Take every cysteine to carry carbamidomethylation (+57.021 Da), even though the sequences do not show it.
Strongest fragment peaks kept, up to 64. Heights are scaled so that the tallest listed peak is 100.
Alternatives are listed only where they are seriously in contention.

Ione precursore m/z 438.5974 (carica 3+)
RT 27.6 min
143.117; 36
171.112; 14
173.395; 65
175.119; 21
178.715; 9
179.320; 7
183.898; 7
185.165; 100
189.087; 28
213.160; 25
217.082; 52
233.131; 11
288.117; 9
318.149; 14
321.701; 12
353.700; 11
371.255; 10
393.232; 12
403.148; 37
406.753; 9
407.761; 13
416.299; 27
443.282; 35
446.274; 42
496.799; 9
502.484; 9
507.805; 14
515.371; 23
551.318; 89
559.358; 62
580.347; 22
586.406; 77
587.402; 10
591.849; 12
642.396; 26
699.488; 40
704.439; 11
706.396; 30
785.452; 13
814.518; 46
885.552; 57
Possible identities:
  LVSEADIAVLKR, probability 99%
PTMs: none; Calculated mass: 1312.7715 Da; Mass error: -0.8 ppm; Intensity explained: 65%; Bonds covered: 9 of 11; Protein match: Catalase-peroxidase (katG, A0A0D8FQQ1); Organism: Ferrimicrobium acidiphilum; Observed mass: 1312.770 Da; Cleavage: one end was not made by the enzyme; Order taken from the database: L1-V2, L10-K11
Identified fragments:
143.117; 36 internal AV-CO
171.112; 14 internal AV
173.395; 65 unassigned
175.119; 21 y1
178.715; 9 unassigned
179.320; 7 unassigned
183.898; 7 unassigned
185.165; 100 a2
189.087; 28 internal SE-CO
213.160; 25 b2
217.082; 52 internal SE
233.131; 11 unassigned
288.117; 9 internal SEA
318.149; 14 unassigned
321.701; 12 unassigned
353.700; 11 unassigned
371.255; 10 unassigned
393.232; 12 unassigned
403.148; 37 internal SEAD
406.753; 9 unassigned
407.761; 13 y7²⁺
416.299; 27 y3
443.282; 35 y8²⁺
446.274; 42 unassigned
496.799; 9 unassigned
502.484; 9 unassigned
507.805; 14 y9²⁺
515.371; 23 y4
551.318; 89 y10²⁺
559.358; 62 unassigned
580.347; 22 unassigned
586.406; 77 y5
587.402; 10 unassigned
591.849; 12 y11-H2O²⁺
642.396; 26 unassigned
699.488; 40 y6
704.439; 11 unassigned
706.396; 30 unassigned
785.452; 13 unassigned
814.518; 46 y7
885.552; 57 y8

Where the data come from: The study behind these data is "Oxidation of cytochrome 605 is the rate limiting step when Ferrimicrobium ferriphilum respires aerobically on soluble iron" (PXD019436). Species: Ferrimicrobium acidiphilum DSM 19497. Sample details: run type: fraction series; strain: DSM 19497; material: cells; fraction: basic reverse phase fraction 11. Protein cleavage by trypsin. Acquired on Orbitrap Fusion with HCD.